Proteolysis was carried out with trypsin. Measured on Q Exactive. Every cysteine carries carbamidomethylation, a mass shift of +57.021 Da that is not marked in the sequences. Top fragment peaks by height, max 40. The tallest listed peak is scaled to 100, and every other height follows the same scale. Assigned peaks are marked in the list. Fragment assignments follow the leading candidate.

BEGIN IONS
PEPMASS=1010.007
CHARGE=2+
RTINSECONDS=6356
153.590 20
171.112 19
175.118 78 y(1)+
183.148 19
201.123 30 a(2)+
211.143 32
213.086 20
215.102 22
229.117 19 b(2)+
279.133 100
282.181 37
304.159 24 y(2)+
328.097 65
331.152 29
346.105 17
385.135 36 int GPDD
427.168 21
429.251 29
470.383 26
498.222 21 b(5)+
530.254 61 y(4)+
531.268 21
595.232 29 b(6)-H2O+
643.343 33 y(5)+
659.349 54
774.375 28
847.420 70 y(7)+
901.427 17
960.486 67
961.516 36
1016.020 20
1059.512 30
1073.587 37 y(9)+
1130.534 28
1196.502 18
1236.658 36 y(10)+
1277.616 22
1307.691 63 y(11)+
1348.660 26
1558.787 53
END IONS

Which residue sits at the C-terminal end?
Arginine (R).

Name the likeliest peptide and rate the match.
DLGPDDVAYILGFLPEER
Match confidence: 99%

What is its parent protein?
Magnesium transporter MgtE (mgtE, A0A0K2GGS2), residues 127 to 144.